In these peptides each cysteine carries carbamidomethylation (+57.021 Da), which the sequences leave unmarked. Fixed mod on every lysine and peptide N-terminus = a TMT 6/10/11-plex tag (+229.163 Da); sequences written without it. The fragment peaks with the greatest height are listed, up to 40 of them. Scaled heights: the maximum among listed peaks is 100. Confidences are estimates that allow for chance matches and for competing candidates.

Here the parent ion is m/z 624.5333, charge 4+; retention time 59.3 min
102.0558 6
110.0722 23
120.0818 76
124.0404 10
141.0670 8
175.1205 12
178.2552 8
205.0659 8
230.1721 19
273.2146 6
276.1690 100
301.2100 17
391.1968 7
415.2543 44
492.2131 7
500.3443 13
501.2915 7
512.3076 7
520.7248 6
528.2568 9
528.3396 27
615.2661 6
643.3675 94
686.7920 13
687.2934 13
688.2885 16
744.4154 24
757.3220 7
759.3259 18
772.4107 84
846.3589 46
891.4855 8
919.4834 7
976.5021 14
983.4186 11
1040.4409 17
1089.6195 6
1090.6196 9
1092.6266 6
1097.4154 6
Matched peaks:
175.1205 → y1 +R
276.1690 → y2 +T
391.1968 → y3 +D
528.2568 → y4 +H
688.2885 → y5 +C
759.3259 → y6 +A
846.3589 → y7 +S
983.4186 → y8 +H
492.2131 → y8^2
1040.4409 → y9 +G
520.7248 → y9^2
686.7920 → y13^2
301.2100 → b1 +A
415.2543 → b2 +N
528.3396 → b3 +L
643.3675 → b4 +D
772.4107 → b5 +E
919.4834 → b6 +F
976.5021 → b7 +G
273.2146 → a1
500.3443 → a3
744.4154 → a5
891.4855 → a6
205.0659 → int(GM(+15.99))
102.0558 → imm E
110.0722 → imm H
120.0818 → imm F
230.1721 → cleaved tag
687.2934 → y13^2 13C
Assignment: ANLDEFGM(+15.99)GSSTGHSACHDTR
Estimated probability: 99%
Modifications: oxidation on M8
Calculated mass: 2494.0804 Da
Precursor error: +9.5 ppm
Explained intensity: 90%
Bond coverage: 17 of 20
Protein: Glutamyl-tRNA(Gln) amidotransferase subunit A (gatA, B8FXM3)
Measured neutral mass: 2494.104 Da
Order not fixed by the main ion series: G9-T12

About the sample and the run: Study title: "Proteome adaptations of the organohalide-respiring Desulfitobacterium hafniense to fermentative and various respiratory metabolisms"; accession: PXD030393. The sample is from Desulfitobacterium hafniense DCB-2. Recorded for this sample: strain: DCB-2; material: cells; extract: OFF-Gel peptide fraction; fraction: 05. Protein digestion was performed with trypsin. Peptides were fragmented with HCD and the spectra were recorded on Orbitrap Fusion Lumos.